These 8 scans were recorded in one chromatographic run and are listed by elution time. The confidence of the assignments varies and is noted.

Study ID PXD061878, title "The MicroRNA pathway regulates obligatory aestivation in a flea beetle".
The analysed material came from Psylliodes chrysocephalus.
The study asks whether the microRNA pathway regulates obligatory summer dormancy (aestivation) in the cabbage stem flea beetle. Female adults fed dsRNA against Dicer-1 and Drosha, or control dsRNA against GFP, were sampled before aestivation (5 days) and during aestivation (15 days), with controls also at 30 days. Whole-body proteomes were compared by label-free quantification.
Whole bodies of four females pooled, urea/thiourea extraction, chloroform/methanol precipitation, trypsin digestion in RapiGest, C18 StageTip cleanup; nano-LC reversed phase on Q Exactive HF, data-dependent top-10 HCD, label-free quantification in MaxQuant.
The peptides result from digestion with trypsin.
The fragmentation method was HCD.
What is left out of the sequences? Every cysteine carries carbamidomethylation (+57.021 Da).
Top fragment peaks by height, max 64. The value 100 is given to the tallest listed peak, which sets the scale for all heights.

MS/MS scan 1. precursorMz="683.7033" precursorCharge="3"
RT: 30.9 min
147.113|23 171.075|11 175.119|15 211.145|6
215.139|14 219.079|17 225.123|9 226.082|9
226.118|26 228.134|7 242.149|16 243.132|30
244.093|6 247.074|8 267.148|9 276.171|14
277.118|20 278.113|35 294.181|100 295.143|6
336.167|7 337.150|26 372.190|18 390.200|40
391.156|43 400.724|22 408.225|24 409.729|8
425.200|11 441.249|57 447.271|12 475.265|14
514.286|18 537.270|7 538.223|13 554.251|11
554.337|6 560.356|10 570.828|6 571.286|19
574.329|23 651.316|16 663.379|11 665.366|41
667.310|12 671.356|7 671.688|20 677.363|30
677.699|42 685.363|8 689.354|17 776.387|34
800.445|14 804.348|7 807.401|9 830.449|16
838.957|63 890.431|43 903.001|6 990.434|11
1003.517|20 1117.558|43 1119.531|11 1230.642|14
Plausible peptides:
1. ENKPLVHINLNSDVSNVR at M+1 (99%)
Modified residues: none
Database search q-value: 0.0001
Organism: Psylliodes chrysocephalus
Order taken from the database: E1-N2, P4-H7, S15-V17
Assigned peaks: y1 = 175.119, PL internal = 211.145, b2-H2O = 226.082, b4-H2O++ = 226.118, IN internal = 228.134, b2 = 244.093, b3 = 372.190, b7-H2O++ = 400.724, b7++ = 409.729, PLVH internal = 447.271, y4 = 475.265, b9-H2O++ = 514.286, PLVHI internal = 560.356, b10-H2O++ = 570.828, y5 = 574.329, b6-H2O = 663.379, precursor-H2O+++ = 677.363, precursor-H2O+++ M+1 = 677.699, y6 = 689.354, y7 = 776.387, b7-H2O = 800.445, y15-NH3++ = 830.449, y15++ = 838.957, y8 = 890.431, y16++ = 903.001, y9 = 1003.517, y10 = 1117.558, y11 = 1230.642

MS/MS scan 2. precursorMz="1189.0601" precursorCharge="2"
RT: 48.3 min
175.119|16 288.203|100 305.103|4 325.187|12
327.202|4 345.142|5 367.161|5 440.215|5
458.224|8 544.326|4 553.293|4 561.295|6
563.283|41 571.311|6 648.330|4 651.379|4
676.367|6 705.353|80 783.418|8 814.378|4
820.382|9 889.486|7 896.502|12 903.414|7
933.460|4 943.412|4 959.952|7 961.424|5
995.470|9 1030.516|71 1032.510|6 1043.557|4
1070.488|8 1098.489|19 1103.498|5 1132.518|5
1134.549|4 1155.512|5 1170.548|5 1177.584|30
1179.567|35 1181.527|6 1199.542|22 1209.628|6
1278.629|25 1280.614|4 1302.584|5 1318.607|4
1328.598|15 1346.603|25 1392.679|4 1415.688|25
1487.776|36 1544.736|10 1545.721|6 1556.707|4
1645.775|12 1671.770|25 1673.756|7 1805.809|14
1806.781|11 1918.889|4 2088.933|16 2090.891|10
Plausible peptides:
1. LGSEALCTEHTFPLDGSGTDLR at M+1 (99%)
Modified residues: only the fixed ones
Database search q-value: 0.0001
Organism: Psylliodes chrysocephalus
Order taken from the database: L1-G2, S3-E4, G18-D20
Assigned peaks: y1 = 175.119, y2 = 288.203, GSEA internal = 345.142, b5-H2O = 440.215, b5 = 458.224, b6-H2O = 553.293, y5 = 561.295, b6 = 571.311, y6 = 648.330, y7 = 705.353, b8-H2O = 814.378, y8 = 820.382, y16++ = 903.414, y9 = 933.460, b9-H2O = 943.412, y17++ = 959.952, b9 = 961.424, y18++ = 995.470, y10 = 1030.516, a10 = 1070.488, b10 = 1098.489, y20++ = 1103.498, y11 = 1177.584, precursor-H2O++ = 1179.567, b11-H2O = 1181.527, b11 = 1199.542, y12 = 1278.629, a12 = 1318.607, b12-H2O = 1328.598, b12 = 1346.603, y13 = 1415.688, y14 = 1544.736, y15 = 1645.775, b15 = 1671.770, y16 = 1805.809, y17 = 1918.889, b20 = 2088.933

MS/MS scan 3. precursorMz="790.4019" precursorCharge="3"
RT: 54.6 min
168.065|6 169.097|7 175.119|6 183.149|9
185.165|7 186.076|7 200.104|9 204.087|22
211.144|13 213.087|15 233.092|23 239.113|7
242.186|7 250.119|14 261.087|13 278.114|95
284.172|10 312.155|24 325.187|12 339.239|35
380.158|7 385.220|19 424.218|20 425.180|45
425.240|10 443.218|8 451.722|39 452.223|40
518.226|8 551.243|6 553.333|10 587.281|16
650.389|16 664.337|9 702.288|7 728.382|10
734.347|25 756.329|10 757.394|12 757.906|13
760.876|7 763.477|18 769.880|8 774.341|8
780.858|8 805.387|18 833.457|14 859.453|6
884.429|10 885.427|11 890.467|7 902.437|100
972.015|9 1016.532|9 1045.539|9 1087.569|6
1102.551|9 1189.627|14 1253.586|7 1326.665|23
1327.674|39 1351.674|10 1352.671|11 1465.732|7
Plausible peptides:
1. YNFYN(deam)PLKPDVLPASFDTHK at M+2 (75%)
2. YNFYNPLKPDVLPASFDTHK at M+3 (15%)
Deamidation and a 13C precursor both add about 1 Da.
Organism: Psylliodes chrysocephalus
Assigned peaks for the leading candidate: PA internal = 169.097, PL-CO internal = 183.149, PL internal = 211.144, N(deam)P internal = 213.087, TH internal = 239.113, LK internal = 242.186, a2 = 250.119, b2-NH3 = 261.087, b2 = 278.114, y2 = 284.172, PDV internal = 312.155, PLK internal = 339.239, y3 = 385.220, b3 = 425.180, PDVL internal = 425.240, y8++ = 451.722, y8++ M+1 = 452.223, PASFD internal = 518.226, PLKPDV internal = 650.389, y6 = 734.347, y7 = 805.387, y8-H2O = 884.429, y8-H2O M+1 = 885.427, y16++ = 890.467, y8 = 902.437, y18++ = 1045.539, y19++ = 1102.551, b10 = 1253.586, y12 = 1326.665, y12 M+1 = 1327.674, b11 = 1352.671, b12 = 1465.732

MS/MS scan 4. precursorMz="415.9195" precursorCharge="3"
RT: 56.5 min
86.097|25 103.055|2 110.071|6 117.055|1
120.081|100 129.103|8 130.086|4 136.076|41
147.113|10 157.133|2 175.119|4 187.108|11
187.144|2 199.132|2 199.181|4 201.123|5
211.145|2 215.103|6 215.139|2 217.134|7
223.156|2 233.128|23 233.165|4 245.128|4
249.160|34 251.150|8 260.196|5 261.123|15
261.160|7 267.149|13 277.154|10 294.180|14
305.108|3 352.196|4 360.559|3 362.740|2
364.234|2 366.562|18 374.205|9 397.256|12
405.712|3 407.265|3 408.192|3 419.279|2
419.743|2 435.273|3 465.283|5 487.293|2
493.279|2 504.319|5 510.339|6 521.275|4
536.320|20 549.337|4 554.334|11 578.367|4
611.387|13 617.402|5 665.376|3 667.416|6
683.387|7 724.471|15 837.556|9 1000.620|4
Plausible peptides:
1. FPYLLTLHLK at M+1 (99%)
Modified residues: none
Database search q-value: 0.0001
Organism: Psylliodes chrysocephalus
Order taken from the database: none
Assigned peaks: immonium L/I = 86.097, immonium H = 110.071, immonium F = 120.081, y1-H2O = 129.103, y1-NH3 = 130.086, immonium Y = 136.076, y1 = 147.113, LT-CO internal = 187.144, y3++ = 199.132, LT internal = 215.139, a2 = 217.134, LH-CO internal = 223.156, PY-CO internal = 233.128, b2 = 245.128, YL-CO internal = 249.160, LH internal = 251.150, y2 = 260.196, PY internal = 261.123, YL internal = 277.154, TLH internal = 352.196, y6++ = 362.740, LHL internal = 364.234, y9+++ = 366.562, PYL internal = 374.205, y3 = 397.256, b3 = 408.192, y7++ = 419.279, LTLH internal = 465.283, PYLL internal = 487.293, b8++ = 493.279, y4 = 510.339, b4 = 521.275, y9++ = 549.337, y5 = 611.387, y6 = 724.471, y7 = 837.556, y8 = 1000.620

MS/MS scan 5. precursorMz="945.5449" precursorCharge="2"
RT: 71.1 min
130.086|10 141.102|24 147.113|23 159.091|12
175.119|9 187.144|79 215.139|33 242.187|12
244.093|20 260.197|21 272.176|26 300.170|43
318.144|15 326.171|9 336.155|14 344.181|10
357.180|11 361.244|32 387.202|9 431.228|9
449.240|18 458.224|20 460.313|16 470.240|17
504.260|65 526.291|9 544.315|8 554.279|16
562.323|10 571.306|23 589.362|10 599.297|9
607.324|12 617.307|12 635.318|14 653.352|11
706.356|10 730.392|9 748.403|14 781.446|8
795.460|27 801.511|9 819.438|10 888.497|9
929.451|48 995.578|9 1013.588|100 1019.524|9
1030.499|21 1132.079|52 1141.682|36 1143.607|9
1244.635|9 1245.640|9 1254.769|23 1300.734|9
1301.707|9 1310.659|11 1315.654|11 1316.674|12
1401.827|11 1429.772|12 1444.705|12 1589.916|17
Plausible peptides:
1. LWSTFLKPDLVEVTLK at M+1 (99%)
Modified residues: none
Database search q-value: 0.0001
Organism: Psylliodes chrysocephalus
Order taken from the database: P8-D9, L10-V11
Assigned peaks: y1-NH3 = 130.086, y1 = 147.113, immonium W = 159.091, TL-CO internal = 187.144, TL internal = 215.139, y2-H2O = 242.187, y2 = 260.197, a2 = 272.176, b2 = 300.170, STF-H2O internal = 318.144, PDL internal = 326.171, STF internal = 336.155, y3 = 361.244, b3 = 387.202, STFL internal = 449.240, y4 = 460.313, b4-H2O = 470.240, PDLVE internal = 554.279, y5 = 589.362, a5 = 607.324, b5-H2O = 617.307, b5 = 635.318, PDLVEV internal = 653.352, b6-H2O = 730.392, b6 = 748.403, y14++ = 795.460, y7 = 801.511, y15++ = 888.497, y9-H2O = 995.578, y9 = 1013.588, y10 = 1141.682, y11 = 1254.769, b11 = 1300.734, y12 = 1401.827, b12 = 1429.772, y14 = 1589.916

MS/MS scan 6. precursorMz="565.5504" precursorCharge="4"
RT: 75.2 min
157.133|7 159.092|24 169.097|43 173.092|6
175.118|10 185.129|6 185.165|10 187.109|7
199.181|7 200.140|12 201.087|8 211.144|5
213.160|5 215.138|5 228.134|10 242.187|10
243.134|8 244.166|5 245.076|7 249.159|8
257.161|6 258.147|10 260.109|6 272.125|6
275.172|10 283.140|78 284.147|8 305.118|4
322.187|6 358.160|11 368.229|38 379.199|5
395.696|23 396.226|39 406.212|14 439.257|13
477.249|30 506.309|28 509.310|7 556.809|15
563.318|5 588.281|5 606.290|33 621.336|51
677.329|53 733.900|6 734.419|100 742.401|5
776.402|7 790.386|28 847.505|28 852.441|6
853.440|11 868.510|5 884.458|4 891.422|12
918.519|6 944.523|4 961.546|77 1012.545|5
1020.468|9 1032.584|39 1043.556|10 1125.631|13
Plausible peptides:
1. IKPLLDSTWALEDVAEAMQK at M+1 (99%)
Modified residues: none
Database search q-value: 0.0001
Organism: Psylliodes chrysocephalus
Order taken from the database: I1-K2, P3-T8, W9-A10, Q19-K20
Assigned peaks: immonium W = 159.092, b2 = 242.187, y2-H2O = 257.161, y2-NH3 = 258.147, AEA internal = 272.125, y2 = 275.172, LED internal = 358.160, y3 = 406.212, PLLD internal = 439.257, y4 = 477.249, b10++ = 563.318, y5-H2O = 588.281, y5 = 606.290, y6 = 677.329, y7 = 776.402, b8 = 868.510, y8 = 891.422, y9 = 1020.468, b10 = 1125.631

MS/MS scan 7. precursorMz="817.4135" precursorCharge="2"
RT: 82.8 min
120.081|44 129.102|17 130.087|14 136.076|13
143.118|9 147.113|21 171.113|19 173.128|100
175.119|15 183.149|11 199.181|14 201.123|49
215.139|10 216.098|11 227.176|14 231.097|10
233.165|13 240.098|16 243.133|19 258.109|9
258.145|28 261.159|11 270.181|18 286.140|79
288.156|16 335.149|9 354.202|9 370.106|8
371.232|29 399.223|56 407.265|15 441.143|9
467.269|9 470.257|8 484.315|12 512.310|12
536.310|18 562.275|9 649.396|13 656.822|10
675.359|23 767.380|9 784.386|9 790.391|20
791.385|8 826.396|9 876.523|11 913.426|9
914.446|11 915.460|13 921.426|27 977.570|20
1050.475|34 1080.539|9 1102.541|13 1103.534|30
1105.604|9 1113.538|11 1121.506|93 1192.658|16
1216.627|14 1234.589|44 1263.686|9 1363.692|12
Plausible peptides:
1. N(deam)GLLIAEMDLNLCR at M+1 (90%)
Modified residues: deamidation on N1
Organism: Psylliodes chrysocephalus
Order taken from the database: N1-L3, N11-L12
Assigned peaks: y1 = 175.119, a3 = 258.145, b3 = 286.140, y2 = 335.149, b4 = 399.223, a5 = 484.315, b5 = 512.310, y4 = 562.275, y5 = 675.359, y6 = 790.391, b8-NH3 = 826.396, y7 = 921.426, y8 = 1050.475, y9 = 1121.506, y10 = 1234.589

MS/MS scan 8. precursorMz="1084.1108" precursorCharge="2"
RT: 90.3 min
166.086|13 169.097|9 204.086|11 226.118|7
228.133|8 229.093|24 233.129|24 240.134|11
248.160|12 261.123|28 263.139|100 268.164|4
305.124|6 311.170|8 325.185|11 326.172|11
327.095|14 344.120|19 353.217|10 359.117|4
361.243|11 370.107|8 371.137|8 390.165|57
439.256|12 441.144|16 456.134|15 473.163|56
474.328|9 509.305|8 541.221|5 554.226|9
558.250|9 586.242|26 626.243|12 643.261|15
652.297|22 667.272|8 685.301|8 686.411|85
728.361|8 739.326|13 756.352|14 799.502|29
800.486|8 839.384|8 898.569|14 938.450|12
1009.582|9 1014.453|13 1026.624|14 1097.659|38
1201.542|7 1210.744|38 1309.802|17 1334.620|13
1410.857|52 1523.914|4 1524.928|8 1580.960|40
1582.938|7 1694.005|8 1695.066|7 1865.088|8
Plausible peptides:
1. NNDEIGITVLAQVLPDLITK at M+1 (99%)
Modified residues: none
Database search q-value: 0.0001
Organism: Psylliodes chrysocephalus
Order taken from the database: P15-D16, T19-K20
Assigned peaks: QV internal = 228.133, b2 = 229.093, y2 = 248.160, LPD internal = 326.172, b3-NH3 = 327.095, b3 = 344.120, NDE internal = 359.117, y3 = 361.243, LPDL internal = 439.256, b4-NH3 = 456.134, b4 = 473.163, y4 = 474.328, a5 = 558.250, b5 = 586.242, b6-NH3 = 626.243, b6 = 643.261, y6 = 686.411, a7 = 728.361, b7-NH3 = 739.326, b7 = 756.352, y7 = 799.502, b8-H2O = 839.384, y8 = 898.569, b9-H2O = 938.450, y9-NH3 = 1009.582, y9 = 1026.624, y10 = 1097.659, y11 = 1210.744, y12 = 1309.802, y13 = 1410.857, y14 = 1523.914, y14 M+1 = 1524.928, y15 = 1580.960